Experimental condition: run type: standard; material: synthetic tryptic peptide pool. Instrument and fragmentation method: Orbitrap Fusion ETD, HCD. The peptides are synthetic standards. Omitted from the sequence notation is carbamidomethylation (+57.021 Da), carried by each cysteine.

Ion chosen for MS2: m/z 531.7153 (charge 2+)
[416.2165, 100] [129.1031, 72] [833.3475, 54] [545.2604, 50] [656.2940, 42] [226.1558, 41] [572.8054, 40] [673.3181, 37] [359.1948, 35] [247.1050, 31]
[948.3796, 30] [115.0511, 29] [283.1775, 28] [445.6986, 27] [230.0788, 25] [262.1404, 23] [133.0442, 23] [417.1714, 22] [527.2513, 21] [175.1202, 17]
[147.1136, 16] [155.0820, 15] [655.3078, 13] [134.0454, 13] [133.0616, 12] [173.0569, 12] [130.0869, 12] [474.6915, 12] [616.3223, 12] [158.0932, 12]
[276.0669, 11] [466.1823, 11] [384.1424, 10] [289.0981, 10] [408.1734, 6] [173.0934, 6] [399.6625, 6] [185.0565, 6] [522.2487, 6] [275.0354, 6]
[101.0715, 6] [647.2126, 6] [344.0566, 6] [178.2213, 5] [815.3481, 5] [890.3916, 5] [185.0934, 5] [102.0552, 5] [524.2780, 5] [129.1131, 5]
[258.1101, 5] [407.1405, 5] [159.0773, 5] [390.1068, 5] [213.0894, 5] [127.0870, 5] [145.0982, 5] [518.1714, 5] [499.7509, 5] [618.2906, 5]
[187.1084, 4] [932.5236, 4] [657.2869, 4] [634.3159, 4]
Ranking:
* GGDCQEGPKD: firm
Modified residues: only the fixed ones
Formula: C40H63N13O19S
Monoisotopic mass: 1061.4084 Da
Error: +7.2 ppm
Backbone bonds with an ion: 8 of 9
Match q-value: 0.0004
Precursor neutral mass: 1061.416 Da
Termini: one end was not made by the enzyme
Order not shown by the fragments: none
Fragment annotation: 101.07 -> immonium Q, 102.06 -> immonium E, 115.05 -> b2, 127.09 -> int GP-28, 133.04 -> immonium C(cam), 134.05 -> y1, 155.08 -> int GP, 173.06 -> int GD, 226.16 -> int PK, 230.08 -> b3, 258.11 -> int QE, 262.14 -> y2, 276.07 -> int DC, 283.18 -> int GPK, 289.10 -> int CQ, 359.19 -> y3, 390.11 -> b4, 408.17 -> y7-18(2+), 416.22 -> y4, 466.18 -> y8-17(2+), 474.69 -> y8(2+), 518.17 -> b5, 527.25 -> y5-18, 545.26 -> y5, 647.21 -> b6, 655.31 -> y6-18, 656.29 -> y6-17, 657.29 -> y6-17 isotope, 673.32 -> y6, 815.35 -> y7-18, 833.35 -> y7, 948.38 -> y8